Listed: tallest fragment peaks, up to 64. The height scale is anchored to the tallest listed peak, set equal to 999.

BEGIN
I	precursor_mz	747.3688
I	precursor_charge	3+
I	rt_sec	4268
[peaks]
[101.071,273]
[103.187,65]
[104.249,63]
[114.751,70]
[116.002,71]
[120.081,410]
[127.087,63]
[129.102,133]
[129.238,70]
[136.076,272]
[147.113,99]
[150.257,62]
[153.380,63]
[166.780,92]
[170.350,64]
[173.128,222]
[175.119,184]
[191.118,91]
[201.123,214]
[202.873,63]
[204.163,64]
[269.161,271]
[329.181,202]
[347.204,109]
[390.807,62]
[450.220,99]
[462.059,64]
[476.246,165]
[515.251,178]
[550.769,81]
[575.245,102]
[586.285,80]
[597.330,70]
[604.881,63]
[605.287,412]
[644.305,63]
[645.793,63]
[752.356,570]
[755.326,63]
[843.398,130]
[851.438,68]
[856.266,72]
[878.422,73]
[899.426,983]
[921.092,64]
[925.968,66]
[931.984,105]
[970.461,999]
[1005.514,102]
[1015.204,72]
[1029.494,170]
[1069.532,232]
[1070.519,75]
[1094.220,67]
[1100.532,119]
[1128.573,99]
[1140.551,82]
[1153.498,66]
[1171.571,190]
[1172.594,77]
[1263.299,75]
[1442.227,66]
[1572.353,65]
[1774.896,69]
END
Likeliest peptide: [Carbamyl]-TVQPKPDYGAAVAFFEETAR - 55%; or TVQPK[Carbamyl]PDYGAAVAFFEETAR - 45%
These differ only in where the modification sits.
Labelled peaks for the leading candidate:
101.07	Imm-Q
120.08	Imm-F
136.08	Imm-Y
175.12	y1
347.20	y3
450.22	y7^2+
476.25	y4
515.25	b9^2+
550.77	b10^2+
575.25	int PDYGAA
586.29	b11^2+
597.33	b5
605.29	y5
752.36	y6
899.43	y7
925.97	y17-H2O^2+
970.46	y8
1029.49	b9
1069.53	y9
1100.53	b10
1140.55	y10
1171.57	b11

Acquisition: The analysed material came from Homo sapiens. Conditions of this sample: clinical group: histologically normal; time: adult; material: kidney; extract: SDS-PAGE gel protein fractionation; method: gel fractionation, LTQ Orbitrap Velos; fraction: 21. Enzyme used for proteolysis: trypsin. Fragmentation = HCD.